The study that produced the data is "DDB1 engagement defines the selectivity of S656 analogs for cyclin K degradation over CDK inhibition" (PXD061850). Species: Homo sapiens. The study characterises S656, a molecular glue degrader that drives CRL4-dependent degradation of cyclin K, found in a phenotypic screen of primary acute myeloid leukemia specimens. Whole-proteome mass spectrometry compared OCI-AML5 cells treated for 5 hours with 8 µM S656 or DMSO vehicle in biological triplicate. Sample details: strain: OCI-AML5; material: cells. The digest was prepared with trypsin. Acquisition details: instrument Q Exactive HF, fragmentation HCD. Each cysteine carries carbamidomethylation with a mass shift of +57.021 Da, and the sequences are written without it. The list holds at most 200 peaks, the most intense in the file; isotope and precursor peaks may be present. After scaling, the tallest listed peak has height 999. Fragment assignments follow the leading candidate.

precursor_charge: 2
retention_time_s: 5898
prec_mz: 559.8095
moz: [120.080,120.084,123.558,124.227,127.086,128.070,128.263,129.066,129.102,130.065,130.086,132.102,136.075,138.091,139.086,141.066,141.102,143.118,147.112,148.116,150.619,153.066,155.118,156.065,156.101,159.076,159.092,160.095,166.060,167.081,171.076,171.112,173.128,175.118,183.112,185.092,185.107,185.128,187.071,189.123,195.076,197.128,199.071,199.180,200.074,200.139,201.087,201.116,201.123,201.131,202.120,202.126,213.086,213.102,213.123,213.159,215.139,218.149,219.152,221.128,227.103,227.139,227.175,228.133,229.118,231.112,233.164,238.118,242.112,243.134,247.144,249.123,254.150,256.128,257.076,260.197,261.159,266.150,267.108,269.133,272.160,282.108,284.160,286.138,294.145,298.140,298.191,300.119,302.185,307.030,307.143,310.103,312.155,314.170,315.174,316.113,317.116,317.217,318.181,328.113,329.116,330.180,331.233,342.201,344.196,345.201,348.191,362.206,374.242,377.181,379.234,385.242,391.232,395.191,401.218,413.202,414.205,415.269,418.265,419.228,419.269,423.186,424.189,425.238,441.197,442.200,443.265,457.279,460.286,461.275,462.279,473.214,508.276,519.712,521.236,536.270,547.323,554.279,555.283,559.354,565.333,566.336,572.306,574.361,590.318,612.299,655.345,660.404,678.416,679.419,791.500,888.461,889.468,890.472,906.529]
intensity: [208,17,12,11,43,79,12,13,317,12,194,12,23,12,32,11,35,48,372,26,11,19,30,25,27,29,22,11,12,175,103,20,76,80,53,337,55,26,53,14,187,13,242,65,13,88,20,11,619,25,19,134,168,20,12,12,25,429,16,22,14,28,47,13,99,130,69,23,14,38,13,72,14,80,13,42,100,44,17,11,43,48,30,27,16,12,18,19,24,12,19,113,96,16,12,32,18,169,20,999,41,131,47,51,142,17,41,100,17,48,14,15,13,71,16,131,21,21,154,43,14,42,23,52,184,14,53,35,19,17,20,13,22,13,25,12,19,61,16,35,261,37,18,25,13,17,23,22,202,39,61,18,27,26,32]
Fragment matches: 120.080 = immonium F; 128.070 = a1; 129.102 = y1-H2O; 130.086 = y1-NH3; 143.118 = internal-VA-CO; 147.112 = y1; 148.116 = y1+i; 156.065 = b1; 171.112 = internal-VA; 185.092 = a2; 195.076 = b2-H2O; 199.180 = internal-LL-CO; 200.139 = y2-H2O; 201.123 = y2-NH3; 202.126 = y2-NH3+i; 213.086 = b2; 218.149 = y2; 219.152 = y2+i; 221.128 = internal-FT-CO; 227.175 = internal-LL; 229.118 = internal-DL; 231.112 = internal-FT-H2O; 233.164 = internal-LF-CO; 249.123 = internal-FT; 254.150 = internal-TVA-H2O; 261.159 = internal-LF; 272.160 = internal-TVA; 286.138 = internal-GDL; 300.119 = a3; 310.103 = b3-H2O; 317.217 = y3; 328.113 = b3; 329.116 = b3+i; 330.180 = internal-FTV-H2O; 342.201 = internal-DLL; 344.196 = internal-LFT-H2O; 345.201 = internal-LFT-H2O+i; 348.191 = internal-FTV; 362.206 = internal-LFT; 374.242 = internal-LLF; 413.202 = a4; 414.205 = a4+i; 418.265 = y4; 419.228 = internal-FTVA; 419.269 = y4+i; 423.186 = b4-H2O; 424.189 = b4-H2O+i; 441.197 = b4; 442.200 = b4+i; 461.275 = internal-LFTV; 536.270 = b5-H2O; 547.323 = y5-H2O; 554.279 = b5; 555.283 = b5+i; 565.333 = y5; 566.336 = y5+i; 660.404 = y6-H2O; 678.416 = y6; 679.419 = y6+i; 791.500 = y7; 906.529 = y8
Putative IDs:
1) [+26.0157]-EGDLLFTVAK, probability 0.90
Theoretical neutral mass: 1117.6019 Da
Error: +2.3 ppm
Cleavages seen: 9 of 9
Measured neutral mass: 1117.604 Da